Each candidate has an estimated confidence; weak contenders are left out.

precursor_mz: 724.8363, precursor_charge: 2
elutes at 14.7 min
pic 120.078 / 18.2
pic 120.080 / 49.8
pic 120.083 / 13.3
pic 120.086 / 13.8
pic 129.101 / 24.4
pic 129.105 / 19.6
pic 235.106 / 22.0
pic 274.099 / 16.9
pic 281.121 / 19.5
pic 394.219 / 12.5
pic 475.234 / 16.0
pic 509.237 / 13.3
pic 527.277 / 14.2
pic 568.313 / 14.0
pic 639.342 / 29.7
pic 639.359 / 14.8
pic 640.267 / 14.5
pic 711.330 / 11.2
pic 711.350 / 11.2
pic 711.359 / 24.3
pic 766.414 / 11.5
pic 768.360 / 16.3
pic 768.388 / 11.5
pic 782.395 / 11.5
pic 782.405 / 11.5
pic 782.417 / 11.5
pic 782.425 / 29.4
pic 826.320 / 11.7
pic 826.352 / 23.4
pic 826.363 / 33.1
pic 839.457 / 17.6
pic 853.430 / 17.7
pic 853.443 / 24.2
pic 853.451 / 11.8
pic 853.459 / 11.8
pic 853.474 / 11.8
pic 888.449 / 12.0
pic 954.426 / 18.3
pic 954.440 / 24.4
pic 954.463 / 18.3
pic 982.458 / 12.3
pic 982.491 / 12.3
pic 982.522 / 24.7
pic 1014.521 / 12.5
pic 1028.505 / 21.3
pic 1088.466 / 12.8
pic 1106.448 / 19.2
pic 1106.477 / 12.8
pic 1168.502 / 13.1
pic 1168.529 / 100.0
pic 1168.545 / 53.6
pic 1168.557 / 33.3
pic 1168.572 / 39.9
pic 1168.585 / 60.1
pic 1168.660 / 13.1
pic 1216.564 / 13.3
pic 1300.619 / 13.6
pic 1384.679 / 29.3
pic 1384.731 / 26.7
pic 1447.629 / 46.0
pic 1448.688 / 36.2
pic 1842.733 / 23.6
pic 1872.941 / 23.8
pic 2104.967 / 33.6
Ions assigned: {"y2": 281.121, "y11": 1106.477, "b5": 527.277, "b7": 711.359, "b8": 782.405, "b9": 853.443, "b10": 982.491, "b12": 1168.545, "y11-H2O": 1088.466, "y12-H2O": 1216.564, "imm F": 120.080}
Possible sequences:
  DVKPSPSAAEADFD (0.99)
PTMs: none | Chemical formula: C62H93N15O25 | Mass error: +7.8 ppm | Explained intensity: 18% | Bonds covered: 7 of 13 | Species: Homo sapiens | Measured neutral mass: 1447.658 Da | Residues whose order the peaks leave open: D1-K3, P4-S5, P6-S7, A11-D12, F13-D14

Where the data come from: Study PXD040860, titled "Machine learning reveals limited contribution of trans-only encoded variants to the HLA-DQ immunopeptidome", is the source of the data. This sample is of Homo sapiens origin. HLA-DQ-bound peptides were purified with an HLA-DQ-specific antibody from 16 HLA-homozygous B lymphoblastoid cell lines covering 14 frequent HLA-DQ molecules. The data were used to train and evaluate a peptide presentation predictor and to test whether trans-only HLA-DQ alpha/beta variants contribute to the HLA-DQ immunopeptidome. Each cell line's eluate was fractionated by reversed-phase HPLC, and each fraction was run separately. Sample conditions: run type: fraction series; strain: IHW09023; material: HLA-homozygous B lymphoblastoid cells; medium: RPMI with 15% fetal bovine serum and sodium pyruvate; extract: HLA-DQ-bound peptides (SPVL3 antibody affinity eluate); fraction: RP-HPLC fraction 19. Undigested sample; no protease applied. Analysis was carried out on TripleTOF 5600.